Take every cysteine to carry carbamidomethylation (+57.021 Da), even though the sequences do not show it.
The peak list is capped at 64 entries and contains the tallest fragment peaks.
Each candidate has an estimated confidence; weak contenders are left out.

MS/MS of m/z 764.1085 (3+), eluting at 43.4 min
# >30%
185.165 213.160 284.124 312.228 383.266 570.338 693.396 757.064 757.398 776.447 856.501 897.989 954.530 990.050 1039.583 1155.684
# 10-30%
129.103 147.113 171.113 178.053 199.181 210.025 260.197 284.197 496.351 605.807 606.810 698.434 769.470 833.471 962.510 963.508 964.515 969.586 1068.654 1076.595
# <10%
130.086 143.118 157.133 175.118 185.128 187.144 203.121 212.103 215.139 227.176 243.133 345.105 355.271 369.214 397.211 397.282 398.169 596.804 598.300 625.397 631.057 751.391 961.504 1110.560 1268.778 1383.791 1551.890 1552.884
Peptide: VIVAIENPADISVISAKPLGQR
Certainty: confident, 99%
Elemental formula: C102H176N28O31
Precursor mass error: -0.9 ppm
Matched intensity: 71%
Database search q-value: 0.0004
Protein: Small ribosomal subunit protein uS2 (rpsA, Q55BY1)
Protein's organism: Dictyostelium discoideum
Observed mass: 2289.304 Da
Explained peaks: 143.12 [int VA-CO]; 157.13 [int AI-CO]; 171.11 [int VA]; 175.12 [y1]; 185.13 [int AI]; 185.17 [a2]; 212.10 [int NP]; 213.16 [b2]; 215.14 [int IE-CO]; 243.13 [int IE]; 284.12 [int PAD]; 284.20 [int IVA]; 312.23 [b3]; 355.27 [a4]; 383.27 [b4]; 397.21 [int PADI]; 397.28 [int IVAI]; 398.17 [int NPAD]; 496.35 [b5]; 570.34 [y5]; 625.40 [b6]; 693.40 [y20 3+]; 698.43 [y6]; 769.47 [y7]; 776.45 [y15 2+]; 833.47 [y16 2+]; 856.50 [y8]; 897.99 [y17 2+]; 954.53 [y18 2+]; 969.59 [y9]; 990.05 [y19 2+]; 1039.58 [y20 2+]; 1068.65 [y10]; 1155.68 [y11]; 1268.78 [y12]; 1383.79 [y13]; 1551.89 [y15]; 1552.88 [y15 M+1]

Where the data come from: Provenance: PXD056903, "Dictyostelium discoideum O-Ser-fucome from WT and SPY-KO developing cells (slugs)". Sample from Dictyostelium discoideum. Sample conditions: strain: AX3; genotype: wild type; treatment: immunoprecipitation with anti-O-Ser-fucose antibody; extract: anti-FOS immunoprecipitate. The protein sample was treated with trypsin for digestion. MS2 spectra: HCD, acquired on Q Exactive Plus.